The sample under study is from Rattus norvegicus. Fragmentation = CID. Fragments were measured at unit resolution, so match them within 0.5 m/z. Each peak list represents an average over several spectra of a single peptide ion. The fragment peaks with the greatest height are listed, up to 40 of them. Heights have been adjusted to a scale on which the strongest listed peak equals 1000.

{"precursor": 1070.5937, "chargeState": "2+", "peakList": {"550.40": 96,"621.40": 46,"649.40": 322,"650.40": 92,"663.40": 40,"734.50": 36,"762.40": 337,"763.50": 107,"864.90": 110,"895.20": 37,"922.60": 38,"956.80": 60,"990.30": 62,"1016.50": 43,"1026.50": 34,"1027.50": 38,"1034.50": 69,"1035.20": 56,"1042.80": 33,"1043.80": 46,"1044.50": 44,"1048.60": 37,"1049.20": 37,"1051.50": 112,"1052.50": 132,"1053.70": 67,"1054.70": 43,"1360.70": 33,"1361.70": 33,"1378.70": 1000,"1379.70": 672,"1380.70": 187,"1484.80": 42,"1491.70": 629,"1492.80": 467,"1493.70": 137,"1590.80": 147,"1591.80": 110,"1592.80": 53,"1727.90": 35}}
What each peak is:
922.60  y7
1051.50  y8 +E
1378.70  y11 +PTE
1491.70  y12 +L
1590.80  y13 +V
1727.90  y14 +H
864.90  y14^2
956.80  y16^2 +LA
550.40  b5
649.40  b6 +V
762.40  b7 +L
1034.50  y8-NH3
1360.70  y11-H2O
621.40  a6
734.50  a7
650.40  b6 13C
763.50  b7 13C
1379.70  y11 13C
1492.80  y12 13C
1591.80  y13 13C
Leading candidate: VELAHVLPTEENFLLLFR (90%)
Share of listed intensity explained: 79% | Cleavages seen: 7 of 17 | Protein: Calbindin (Calb1, P07171) | Protein's organism: Rattus norvegicus